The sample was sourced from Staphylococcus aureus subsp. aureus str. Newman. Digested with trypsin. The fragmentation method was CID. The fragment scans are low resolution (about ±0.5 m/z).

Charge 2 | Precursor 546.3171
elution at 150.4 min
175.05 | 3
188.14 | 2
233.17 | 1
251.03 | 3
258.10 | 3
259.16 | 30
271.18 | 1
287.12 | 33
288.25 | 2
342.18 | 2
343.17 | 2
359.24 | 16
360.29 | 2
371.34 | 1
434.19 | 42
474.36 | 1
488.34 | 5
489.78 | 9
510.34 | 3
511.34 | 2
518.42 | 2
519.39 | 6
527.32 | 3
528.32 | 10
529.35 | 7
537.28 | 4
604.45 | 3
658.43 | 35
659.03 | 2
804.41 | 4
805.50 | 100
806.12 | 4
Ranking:
1. [+26.0157]-LFFIGEAIR	80%
Neutral mass: 1090.620 Da
Peak labels: [(175.05, "y1"), (259.16, "a2"), (287.12, "b2"), (342.18, "y3-NH3"), (359.24, "y3"), (360.29, "y3 isotope"), (434.19, "b3"), (488.34, "y4"), (519.39, "a4"), (527.32, "y5-H2O"), (528.32, "y5-NH3"), (537.28, "prec-H2O²⁺"), (604.45, "b5"), (658.43, "y6"), (804.41, "b7"), (805.50, "y7")]